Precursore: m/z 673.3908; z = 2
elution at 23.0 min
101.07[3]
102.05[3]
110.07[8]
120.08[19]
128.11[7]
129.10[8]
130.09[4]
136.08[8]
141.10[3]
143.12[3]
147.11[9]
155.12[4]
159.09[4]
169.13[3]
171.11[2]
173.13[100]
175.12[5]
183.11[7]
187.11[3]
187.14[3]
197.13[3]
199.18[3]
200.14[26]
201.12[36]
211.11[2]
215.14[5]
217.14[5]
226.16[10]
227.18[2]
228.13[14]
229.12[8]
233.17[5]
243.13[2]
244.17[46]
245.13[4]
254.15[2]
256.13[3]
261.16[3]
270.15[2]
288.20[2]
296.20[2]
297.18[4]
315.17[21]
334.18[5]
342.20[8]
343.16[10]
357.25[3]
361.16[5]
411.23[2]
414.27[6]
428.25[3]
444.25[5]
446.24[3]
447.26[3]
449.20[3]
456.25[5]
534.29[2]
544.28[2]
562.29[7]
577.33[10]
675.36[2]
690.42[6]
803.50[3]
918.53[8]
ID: SINIDLIYGLPK
Confidence: confident, 99%
Modified residues: none
Monoisotopic mass: 1344.7653 Da
Intensity explained: 73%
Backbone bonds with an ion: 10 of 11
Residues the ladder does not order: S1-I2
Peak labels:
  129.10 y1-H2O
  130.09 y1-NH3
  136.08 imm(Y)
  143.12 internal-GL-CO
  147.11 y1
  171.11 internal-GL
  173.13 a2
  183.11 b2-H2O
  199.18 internal-LI-CO
  200.14 internal-IN-CO
  201.12 b2
  226.16 y2-H2O
  227.18 internal-LI
  228.13 internal-IN
  229.12 internal-ID
  244.17 y2
  315.17 b3
  334.18 internal-IYG
  342.20 internal-IDL
  343.16 internal-NID
  357.25 y3
  411.23 b4-NH3
  414.27 y4
  428.25 b4
  447.26 internal-LIYG
  456.25 internal-INID
  577.33 y5
  690.42 y6
  803.50 y7
  918.53 y8

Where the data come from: Enzyme: trypsin. The mass spectrometer used was Q Exactive, with HCD as the fragmentation method.